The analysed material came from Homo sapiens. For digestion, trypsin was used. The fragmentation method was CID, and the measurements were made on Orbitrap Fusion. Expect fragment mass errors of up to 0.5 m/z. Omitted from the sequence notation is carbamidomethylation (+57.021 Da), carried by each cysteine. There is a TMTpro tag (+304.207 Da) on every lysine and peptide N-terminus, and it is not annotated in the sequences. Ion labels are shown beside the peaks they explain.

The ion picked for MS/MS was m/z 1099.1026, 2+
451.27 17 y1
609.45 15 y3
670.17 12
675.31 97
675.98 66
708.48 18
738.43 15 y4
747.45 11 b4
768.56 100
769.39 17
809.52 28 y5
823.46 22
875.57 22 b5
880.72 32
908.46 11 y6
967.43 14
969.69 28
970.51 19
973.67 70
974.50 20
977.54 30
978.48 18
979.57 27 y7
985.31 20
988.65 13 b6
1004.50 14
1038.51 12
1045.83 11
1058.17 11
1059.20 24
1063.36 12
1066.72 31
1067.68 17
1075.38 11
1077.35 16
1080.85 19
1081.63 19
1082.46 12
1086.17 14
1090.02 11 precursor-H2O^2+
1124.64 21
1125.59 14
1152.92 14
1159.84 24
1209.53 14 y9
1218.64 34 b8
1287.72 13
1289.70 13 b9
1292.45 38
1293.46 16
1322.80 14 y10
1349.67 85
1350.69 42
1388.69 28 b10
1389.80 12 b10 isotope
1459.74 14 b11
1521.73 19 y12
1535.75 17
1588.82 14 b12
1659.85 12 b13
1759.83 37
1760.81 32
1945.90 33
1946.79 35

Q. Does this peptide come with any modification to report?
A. No, none.

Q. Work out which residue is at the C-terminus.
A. Lysine, symbol K.

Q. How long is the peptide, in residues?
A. Residues: 15.

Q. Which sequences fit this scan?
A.
1. ELEAQLDDAVAEASK - 99%

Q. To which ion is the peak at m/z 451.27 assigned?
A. The ion y1 gives the peak at m/z 451.27; it corresponds to the last residue (K), charge 1+.

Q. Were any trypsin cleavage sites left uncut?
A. Missed sites: 0.